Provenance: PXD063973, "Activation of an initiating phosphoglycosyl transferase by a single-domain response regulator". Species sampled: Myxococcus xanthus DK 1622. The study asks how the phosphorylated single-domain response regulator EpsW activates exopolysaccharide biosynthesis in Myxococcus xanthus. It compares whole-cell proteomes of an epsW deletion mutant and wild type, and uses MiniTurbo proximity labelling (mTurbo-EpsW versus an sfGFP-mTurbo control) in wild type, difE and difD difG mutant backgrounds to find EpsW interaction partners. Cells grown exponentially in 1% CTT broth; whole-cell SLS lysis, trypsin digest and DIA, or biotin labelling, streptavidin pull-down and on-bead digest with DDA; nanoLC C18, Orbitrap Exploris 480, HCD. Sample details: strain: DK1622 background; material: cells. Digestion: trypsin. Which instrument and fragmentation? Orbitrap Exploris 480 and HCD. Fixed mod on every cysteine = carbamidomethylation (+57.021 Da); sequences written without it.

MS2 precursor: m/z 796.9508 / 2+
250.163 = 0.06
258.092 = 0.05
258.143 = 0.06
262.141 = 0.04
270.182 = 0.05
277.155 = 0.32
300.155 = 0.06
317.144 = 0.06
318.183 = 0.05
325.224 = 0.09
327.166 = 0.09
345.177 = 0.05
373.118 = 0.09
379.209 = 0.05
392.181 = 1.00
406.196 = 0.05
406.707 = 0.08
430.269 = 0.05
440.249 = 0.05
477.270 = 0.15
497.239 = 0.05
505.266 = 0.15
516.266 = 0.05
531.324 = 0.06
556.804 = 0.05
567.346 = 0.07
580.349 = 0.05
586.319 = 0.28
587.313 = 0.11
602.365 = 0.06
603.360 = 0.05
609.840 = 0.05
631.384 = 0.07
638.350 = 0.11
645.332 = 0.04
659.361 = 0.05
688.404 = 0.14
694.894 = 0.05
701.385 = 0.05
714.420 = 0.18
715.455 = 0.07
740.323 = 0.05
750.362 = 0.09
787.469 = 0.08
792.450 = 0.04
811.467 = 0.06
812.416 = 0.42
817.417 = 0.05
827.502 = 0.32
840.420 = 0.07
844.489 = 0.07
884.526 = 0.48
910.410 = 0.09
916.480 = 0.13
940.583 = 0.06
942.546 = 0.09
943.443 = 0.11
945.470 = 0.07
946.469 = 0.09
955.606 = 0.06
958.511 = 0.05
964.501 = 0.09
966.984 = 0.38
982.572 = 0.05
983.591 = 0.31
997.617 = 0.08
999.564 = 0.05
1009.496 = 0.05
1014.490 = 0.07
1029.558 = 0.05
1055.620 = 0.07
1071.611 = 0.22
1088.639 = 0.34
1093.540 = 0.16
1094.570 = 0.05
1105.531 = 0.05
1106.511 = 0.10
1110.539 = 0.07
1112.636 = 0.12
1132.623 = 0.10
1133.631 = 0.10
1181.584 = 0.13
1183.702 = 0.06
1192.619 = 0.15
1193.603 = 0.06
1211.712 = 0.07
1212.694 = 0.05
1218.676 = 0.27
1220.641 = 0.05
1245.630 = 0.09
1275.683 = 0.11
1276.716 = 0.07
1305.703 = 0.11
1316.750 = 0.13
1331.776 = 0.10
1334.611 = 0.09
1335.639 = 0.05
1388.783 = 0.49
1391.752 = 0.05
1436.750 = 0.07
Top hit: YIDLPVKLEFLGVS, confident, 99%
Modified residues: none
Formula: C77H121N15O21
Theoretical neutral mass: 1591.8861 Da
Bond coverage: 8 of 13
Source protein: Hypoxanthine phosphoribosyltransferase (hpt, Q1D299)
Location: 56-69
Measured neutral mass: 1591.887 Da
Cleavage: one end was not made by the enzyme
Order not fixed by the main ion series: Y1-I2, P5-V6, K7-E9, V13-S14
Peak annotations:
ion	m/z
y3	262.141
int. LGV	270.182
b2	277.155
int. FLG	318.183
int. PVK	325.224
b3	392.181
a4	477.270
b4	505.266
int. PVKLE	567.346
b10 2+	609.840
b12 2+	694.894
b6	701.385
int. PVKLEF	714.420
b7-H2O	811.467
b9	1071.611
y10	1088.639
y11-H2O	1183.702
b10	1218.676
y12	1316.750
b11	1331.776
b12	1388.783